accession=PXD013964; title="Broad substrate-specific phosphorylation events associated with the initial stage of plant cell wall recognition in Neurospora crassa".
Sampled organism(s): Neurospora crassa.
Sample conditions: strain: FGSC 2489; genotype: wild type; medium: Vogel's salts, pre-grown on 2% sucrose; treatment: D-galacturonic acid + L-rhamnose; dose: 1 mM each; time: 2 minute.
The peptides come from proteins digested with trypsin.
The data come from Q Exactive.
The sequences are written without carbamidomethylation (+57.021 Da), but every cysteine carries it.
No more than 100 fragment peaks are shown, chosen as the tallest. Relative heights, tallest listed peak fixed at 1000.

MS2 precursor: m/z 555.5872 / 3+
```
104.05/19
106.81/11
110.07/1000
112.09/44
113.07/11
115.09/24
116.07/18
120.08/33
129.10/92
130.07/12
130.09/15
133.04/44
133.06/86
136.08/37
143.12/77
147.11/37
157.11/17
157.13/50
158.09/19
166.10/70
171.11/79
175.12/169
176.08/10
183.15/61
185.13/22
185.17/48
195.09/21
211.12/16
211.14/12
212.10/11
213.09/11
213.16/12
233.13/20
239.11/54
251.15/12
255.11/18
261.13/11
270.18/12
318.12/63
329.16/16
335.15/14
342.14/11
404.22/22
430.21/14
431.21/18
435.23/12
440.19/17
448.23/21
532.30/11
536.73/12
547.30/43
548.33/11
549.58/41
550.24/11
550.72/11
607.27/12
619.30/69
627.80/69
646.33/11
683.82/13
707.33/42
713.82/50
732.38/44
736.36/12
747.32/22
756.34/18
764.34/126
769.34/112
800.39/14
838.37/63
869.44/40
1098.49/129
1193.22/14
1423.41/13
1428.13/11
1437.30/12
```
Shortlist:
1. HTGDRPYMCVLCR, probability 99%
Theoretical neutral mass: 1663.7381 Da
Error: +1.0 ppm
Backbone bonds with an ion: 10 of 12
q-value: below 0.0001
Taxon: Neurospora crassa
Precursor neutral mass: 1663.740 Da
Peak labels: y1+ (175.12) | y2+ (335.15) | y3+ (448.23) | y4+ (547.30) | y5+ (707.33) | y6+ (838.37) | y8+ (1098.49) | y9++ (627.80) | y11++ (713.82) | y12++ (764.34) | b2+ (239.11) | y1-H2O+ (157.11) | y1-NH3+ (158.09) | y2-NH3+ (318.12) | y3-NH3+ (431.21) | b5-NH3+ (550.24) | b9-H2O++ (550.72) | a2+ (211.12) | p-H2O+++ (549.58) | internal-VL-CO (185.17) | internal-VL (213.16) | internal-GDR (329.16) | internal-TGDR (430.21) | immonium M (104.05) | immonium H (110.07) | immonium R-NH3 (112.09) | immonium C(cam) (133.04) | immonium Y (136.08)